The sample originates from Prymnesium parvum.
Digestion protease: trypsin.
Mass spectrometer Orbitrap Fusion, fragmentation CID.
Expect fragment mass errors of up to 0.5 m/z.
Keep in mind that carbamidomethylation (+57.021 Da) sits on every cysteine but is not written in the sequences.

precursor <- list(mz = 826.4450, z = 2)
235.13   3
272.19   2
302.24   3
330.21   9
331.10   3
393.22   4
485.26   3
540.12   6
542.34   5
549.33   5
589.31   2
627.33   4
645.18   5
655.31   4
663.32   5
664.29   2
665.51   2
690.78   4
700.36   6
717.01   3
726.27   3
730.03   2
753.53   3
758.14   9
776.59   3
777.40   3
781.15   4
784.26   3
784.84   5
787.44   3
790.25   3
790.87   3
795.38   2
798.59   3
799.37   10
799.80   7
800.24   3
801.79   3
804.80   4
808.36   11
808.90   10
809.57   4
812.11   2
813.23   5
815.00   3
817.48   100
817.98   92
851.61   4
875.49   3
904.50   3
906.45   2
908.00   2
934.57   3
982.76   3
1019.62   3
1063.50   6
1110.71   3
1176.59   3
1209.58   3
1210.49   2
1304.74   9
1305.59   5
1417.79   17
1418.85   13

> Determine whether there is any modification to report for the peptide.
No modification to report.

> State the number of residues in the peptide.
Residue count: 15.

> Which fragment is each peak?
ion	m/z
y5	542.34
y7	700.36
y10	1063.50
y11	1176.59
y12	1304.74
y13	1417.79
y14(2+)	758.14
b2	235.13
b5	589.31
b10	1110.71
y8-H2O	795.38
b3-H2O	330.21
b8-H2O	934.57
p-H2O(2+)	817.48
y12 13C	1305.59
y13 13C	1418.85

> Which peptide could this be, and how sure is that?
* HPLQLYSLGTPNGVR: 0.99

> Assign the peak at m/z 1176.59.
Assignment for m/z 1176.59: y11, i.e. the last 11 residues (LYSLGTPNGVR), charge 1+.

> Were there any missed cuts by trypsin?
The peptide contains none.